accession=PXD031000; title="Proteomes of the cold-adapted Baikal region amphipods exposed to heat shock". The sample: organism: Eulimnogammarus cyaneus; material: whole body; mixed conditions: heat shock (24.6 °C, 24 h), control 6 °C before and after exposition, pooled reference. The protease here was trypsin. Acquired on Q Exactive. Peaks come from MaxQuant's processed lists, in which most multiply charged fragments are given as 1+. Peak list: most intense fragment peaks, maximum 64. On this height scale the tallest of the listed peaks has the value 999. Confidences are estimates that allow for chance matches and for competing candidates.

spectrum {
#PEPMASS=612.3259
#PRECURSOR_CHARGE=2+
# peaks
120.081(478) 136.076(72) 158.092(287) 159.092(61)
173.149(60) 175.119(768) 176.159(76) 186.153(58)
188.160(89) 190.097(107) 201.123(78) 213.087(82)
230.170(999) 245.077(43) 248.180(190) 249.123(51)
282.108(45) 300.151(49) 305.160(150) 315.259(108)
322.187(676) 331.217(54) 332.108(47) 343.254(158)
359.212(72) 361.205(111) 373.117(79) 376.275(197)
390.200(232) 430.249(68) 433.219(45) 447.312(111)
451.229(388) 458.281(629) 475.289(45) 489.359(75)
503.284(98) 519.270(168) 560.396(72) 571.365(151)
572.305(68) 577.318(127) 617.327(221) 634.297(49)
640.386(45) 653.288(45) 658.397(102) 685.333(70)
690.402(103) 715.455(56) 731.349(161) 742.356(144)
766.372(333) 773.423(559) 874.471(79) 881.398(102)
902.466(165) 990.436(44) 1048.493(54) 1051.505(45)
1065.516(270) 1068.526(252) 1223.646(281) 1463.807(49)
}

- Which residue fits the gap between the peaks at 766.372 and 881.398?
  The two peaks differ by 115.026; this matches aspartate (D), residue mass 115.027.

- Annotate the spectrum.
  175.12 y1
322.19 y2
451.23 y3
653.29 y5
766.37 y6
881.40 y7
343.25 b1
458.28 b2
571.37 b3
658.40 b4
773.42 b5
902.47 b6
158.09 y1-NH3
305.16 y2-NH3
433.22 y3-H2O
640.39 b4-H2O
315.26 a1
874.47 a6
1223.65 precursor
201.12 internal IS
245.08 internal DE
332.11 internal SDE
120.08 imm. F
230.17 whole tag

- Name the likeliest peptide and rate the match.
  1) [+229.1629]-LDISDEFR - 99%

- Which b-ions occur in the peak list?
  b1, b2, b3, b4, b5 and b6.

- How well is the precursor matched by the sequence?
  That is an error of -2.0 ppm, since the calculated m/z is 612.3271.

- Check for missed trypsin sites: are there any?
  None were missed.

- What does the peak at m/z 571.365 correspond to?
  That's b3 at m/z 571.365, in other words the first 3 residues (LDI), charge 1+.